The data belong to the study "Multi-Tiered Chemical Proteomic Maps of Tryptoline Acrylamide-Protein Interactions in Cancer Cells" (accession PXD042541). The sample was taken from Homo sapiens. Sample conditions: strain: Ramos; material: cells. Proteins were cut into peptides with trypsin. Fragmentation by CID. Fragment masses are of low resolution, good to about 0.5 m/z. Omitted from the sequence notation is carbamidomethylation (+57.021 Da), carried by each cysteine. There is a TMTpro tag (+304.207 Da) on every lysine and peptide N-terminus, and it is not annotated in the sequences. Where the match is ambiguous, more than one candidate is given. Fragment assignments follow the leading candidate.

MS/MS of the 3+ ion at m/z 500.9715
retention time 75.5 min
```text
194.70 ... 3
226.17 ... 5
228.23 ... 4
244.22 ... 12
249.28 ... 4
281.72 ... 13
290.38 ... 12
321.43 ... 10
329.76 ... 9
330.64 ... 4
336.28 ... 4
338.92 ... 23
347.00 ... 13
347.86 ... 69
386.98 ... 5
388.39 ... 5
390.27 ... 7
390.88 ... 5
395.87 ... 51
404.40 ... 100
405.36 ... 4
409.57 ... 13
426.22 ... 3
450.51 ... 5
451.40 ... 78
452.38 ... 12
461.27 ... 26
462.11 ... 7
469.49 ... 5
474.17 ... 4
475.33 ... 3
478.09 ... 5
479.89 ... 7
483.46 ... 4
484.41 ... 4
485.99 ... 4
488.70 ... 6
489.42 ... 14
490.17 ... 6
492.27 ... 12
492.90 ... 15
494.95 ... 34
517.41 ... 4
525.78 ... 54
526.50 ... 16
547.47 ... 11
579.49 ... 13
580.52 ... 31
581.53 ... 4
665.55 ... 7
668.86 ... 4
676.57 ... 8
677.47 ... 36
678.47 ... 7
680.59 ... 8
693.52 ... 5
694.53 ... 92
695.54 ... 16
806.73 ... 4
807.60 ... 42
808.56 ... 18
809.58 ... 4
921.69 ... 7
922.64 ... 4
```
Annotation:
- y1, 451.40
- y2, 580.52
- y5++, 478.09
- b2, 547.47
- b5, 921.69
- b5++, 461.27
- b6++, 525.78
- y3++ or b3++, 347.86
- y4++ or b4++, 404.40
- y3 or b3, 694.53
- y4 or b4, 807.60
- prec-H2O+++, 494.95
- y1 isotope, 452.38
- y2 isotope, 581.53
- b5 isotope, 922.64
Peptide call: IEFINEK
Estimated confidence: 98%
Modified residues: only the fixed ones | Elemental formula: C57[13C]14H115N11[15N]4O19 | Precursor mass error: +5.5 ppm | Measured neutral mass: 1499.893 Da | Order not shown by the fragments: I1-E2, F3-N5